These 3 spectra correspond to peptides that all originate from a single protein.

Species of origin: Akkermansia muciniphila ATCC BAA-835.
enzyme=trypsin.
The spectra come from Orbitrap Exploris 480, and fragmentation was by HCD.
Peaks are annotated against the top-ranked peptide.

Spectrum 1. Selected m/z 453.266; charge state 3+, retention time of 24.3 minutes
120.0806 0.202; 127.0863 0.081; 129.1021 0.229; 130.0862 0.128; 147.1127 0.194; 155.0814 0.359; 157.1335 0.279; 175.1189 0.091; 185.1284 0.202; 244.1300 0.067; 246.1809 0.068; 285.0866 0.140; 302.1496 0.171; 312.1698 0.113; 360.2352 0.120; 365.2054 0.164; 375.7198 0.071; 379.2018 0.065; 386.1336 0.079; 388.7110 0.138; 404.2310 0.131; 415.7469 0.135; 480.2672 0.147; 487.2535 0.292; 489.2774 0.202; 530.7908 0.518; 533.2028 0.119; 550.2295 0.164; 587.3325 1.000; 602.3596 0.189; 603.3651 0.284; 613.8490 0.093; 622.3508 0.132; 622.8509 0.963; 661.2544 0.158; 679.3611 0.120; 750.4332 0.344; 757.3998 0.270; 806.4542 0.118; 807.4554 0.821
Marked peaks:
- 175.1189: y1 +R
- 415.7469: y7²⁺
- 480.2672: y8²⁺ +E
- 530.7908: y9²⁺ +T
- 587.3325: y10²⁺ +L
- 622.8509: y11²⁺ +A
- 185.1284: b2 +IA
- 613.8490: y11-H2O²⁺
- 157.1335: a2
Peptide: IALTEAEVSLRR (99%)

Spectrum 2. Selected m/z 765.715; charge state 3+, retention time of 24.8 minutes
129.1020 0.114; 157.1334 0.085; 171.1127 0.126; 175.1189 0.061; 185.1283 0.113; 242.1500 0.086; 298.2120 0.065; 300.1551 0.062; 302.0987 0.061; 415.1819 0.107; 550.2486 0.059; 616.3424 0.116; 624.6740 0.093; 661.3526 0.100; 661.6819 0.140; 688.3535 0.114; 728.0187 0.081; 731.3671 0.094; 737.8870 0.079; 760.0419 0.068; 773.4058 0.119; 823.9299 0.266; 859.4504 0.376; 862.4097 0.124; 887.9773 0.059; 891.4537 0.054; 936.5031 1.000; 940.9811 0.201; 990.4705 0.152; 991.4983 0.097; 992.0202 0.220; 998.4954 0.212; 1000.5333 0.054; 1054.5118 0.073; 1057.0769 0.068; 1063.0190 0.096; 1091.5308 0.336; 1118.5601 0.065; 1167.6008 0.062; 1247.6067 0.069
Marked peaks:
- 175.1189: y1 +R
- 616.3424: y5
- 731.3671: y6 +D
- 862.4097: y7 +M
- 990.4705: y8 +Q
- 1118.5601: y9 +K
- 1247.6067: y10 +E
- 688.3535: y11²⁺ +K
- 737.8870: y12²⁺ +V
- 773.4058: y13²⁺ +A
- 823.9299: y14²⁺ +T
- 859.4504: y15²⁺ +A
- 940.9811: y16²⁺ +Y
- 998.4954: y17²⁺ +D
- 1063.0190: y18²⁺ +E
- 1091.5308: y19²⁺ +G
- 728.0187: y19³⁺
- 171.1127: b2 +LG
- 300.1551: b3 +E
- 415.1819: b4 +D
- 760.0419: parent-NH3³⁺
- 302.0987: int GED
Peptide: LGEDYATAVKEKQMDLEQAR (99%)
Probably mixed in: ALIQPGTLAHKLYGKDSVTER, 3+, precursor 766.43. Ions: b2 185.1283, b3 298.2120, y8 891.4537, y9 1054.5118, y10 1167.6008

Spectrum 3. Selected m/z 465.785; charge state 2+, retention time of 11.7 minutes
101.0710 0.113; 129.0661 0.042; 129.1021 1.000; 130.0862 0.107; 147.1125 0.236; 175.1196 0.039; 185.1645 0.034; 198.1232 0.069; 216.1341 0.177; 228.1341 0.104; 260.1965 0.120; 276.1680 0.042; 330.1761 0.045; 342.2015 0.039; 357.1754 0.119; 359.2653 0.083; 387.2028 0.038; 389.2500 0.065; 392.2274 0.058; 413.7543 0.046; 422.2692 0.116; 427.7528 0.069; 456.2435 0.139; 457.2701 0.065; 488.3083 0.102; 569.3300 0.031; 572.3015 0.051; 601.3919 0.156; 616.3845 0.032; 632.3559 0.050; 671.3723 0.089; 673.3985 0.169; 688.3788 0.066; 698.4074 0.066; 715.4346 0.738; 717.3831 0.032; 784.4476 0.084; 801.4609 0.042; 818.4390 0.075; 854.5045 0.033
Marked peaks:
- 147.1125: y1 +K
- 260.1965: y2 +L
- 359.2653: y3 +V
- 488.3083: y4 +E
- 601.3919: y5 +L
- 715.4346: y6 +N
- 422.2692: y7²⁺ +K
- 216.1341: b2 +SK
- 330.1761: b3 +N
- 572.3015: b5 +LE
- 671.3723: b6 +V
- 129.1021: y1-H2O
- 130.0862: y1-NH3
- 698.4074: y6-NH3
- 413.7543: y7-NH3²⁺
- 198.1232: b2-H2O
- 457.2701: parent-NH3²⁺
- 228.1341: int NL
- 342.2015: int LEV
- 357.1754: int NLE
- 456.2435: int NLEV
Peptide: SKNLEVLK (99%)

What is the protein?
HlyD family efflux transporter periplasmic adaptor subunit (Amuc_0694, B2UPZ6).

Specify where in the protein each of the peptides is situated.
SKNLEVLK (89-96), LGEDYATAVKEKQMDLEQAR (212-231), IALTEAEVSLRR (243-254).

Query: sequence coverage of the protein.
Sequence coverage is 10% (40 of 394 residues).